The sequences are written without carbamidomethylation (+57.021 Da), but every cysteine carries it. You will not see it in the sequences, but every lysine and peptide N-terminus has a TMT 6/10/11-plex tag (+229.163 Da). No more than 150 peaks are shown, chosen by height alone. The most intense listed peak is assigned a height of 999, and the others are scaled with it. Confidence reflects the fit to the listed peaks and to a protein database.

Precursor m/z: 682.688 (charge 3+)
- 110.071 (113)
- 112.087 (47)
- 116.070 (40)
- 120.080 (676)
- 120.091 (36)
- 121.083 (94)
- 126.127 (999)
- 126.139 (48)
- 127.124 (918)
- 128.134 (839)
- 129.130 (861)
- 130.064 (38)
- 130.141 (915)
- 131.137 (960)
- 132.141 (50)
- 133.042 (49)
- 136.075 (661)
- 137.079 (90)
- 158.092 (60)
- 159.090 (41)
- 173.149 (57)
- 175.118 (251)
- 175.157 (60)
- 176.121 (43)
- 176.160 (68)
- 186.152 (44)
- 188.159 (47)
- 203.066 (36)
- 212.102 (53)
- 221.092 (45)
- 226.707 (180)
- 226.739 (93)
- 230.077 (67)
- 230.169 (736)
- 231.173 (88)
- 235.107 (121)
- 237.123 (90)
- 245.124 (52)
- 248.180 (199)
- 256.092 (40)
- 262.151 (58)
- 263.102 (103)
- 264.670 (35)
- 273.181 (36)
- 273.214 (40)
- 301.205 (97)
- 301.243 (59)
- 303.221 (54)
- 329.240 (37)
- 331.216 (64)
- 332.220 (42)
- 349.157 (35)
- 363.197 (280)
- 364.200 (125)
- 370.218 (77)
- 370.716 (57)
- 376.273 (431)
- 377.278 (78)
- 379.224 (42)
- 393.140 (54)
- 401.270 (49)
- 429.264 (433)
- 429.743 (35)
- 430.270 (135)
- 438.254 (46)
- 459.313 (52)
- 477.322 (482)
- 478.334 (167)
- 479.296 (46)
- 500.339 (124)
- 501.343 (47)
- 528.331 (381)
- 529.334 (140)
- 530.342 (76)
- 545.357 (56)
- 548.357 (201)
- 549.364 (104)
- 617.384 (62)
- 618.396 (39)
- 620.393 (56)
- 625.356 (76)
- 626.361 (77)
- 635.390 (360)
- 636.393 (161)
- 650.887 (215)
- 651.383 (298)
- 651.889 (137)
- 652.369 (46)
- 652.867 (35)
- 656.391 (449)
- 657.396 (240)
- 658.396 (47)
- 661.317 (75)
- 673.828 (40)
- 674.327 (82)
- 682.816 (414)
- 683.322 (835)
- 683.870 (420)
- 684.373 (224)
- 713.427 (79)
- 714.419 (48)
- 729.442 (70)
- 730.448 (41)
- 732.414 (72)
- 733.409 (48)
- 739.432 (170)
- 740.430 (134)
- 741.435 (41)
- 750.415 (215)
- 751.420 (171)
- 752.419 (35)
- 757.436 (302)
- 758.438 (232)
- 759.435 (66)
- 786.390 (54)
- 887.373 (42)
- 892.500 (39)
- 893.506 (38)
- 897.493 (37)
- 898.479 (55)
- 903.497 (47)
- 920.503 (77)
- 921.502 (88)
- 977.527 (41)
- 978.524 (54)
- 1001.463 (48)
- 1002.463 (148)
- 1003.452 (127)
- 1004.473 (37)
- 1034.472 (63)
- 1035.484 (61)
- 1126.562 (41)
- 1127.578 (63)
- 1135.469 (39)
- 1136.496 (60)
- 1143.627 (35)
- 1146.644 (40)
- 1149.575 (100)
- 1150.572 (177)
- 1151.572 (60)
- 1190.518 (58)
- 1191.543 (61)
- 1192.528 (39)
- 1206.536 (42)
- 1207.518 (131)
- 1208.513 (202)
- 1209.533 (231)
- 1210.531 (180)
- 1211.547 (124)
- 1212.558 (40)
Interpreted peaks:
376.273 → y1
477.322 → y2
548.357 → y3
635.390 → y4
750.415 → y5
897.493 → y6
1126.562 → y9
301.205 → b1
429.264 → b2
528.331 → b3
656.391 → b4
757.436 → b5
920.503 → b6
977.527 → b7
1149.575 → b9
459.313 → y2-H2O
530.342 → y3-H2O
617.384 → y4-H2O
732.414 → y5-H2O
739.432 → b5-H2O
273.214 → a1
401.270 → a2
500.339 → a3
729.442 → a5
892.500 → a6
203.066 → internal DS
221.092 → internal YG
230.077 → internal GGD
235.107 → internal DF-CO
263.102 → internal DF
393.140 → internal YGGD
120.080 → F immonium
136.075 → Y immonium
230.169 → whole tag
126.127 → reporter
127.124 → reporter
128.134 → reporter
129.130 → reporter
130.141 → reporter
131.137 → reporter
121.083 → F immonium isotope
132.141 → reporter isotope
137.079 → Y immonium isotope
231.173 → whole tag isotope
377.278 → y1 isotope
430.270 → b2 isotope
501.343 → a3 isotope
529.334 → b3 isotope
549.364 → y3 isotope
618.396 → y4-H2O isotope
636.393 → y4 isotope
657.396 → b4 isotope
658.396 → b4 2nd isotope
730.448 → a5 isotope
733.409 → y5-H2O isotope
740.430 → b5-H2O isotope
741.435 → b5-H2O 2nd isotope
751.420 → y5 isotope
752.419 → y5 2nd isotope
758.438 → b5 isotope
759.435 → b5 2nd isotope
893.506 → a6 isotope
921.502 → b6 isotope
Candidate sequences:
1) AQVQTYGGDFDSATK - 99%
Modifications: only the fixed ones
Formula: C84[13C]8H142N20[15N]2O30
Matched intensity: 63%
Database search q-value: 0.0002
Order not fixed by the main ion series: G8-D9

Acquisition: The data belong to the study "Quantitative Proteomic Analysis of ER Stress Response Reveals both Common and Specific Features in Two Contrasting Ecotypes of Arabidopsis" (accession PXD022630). Sample source (organism): Arabidopsis thaliana. Experimental condition: material: whole seedlings. Digestion: trypsin. The fragmentation method was HCD, and the measurements were made on Q Exactive.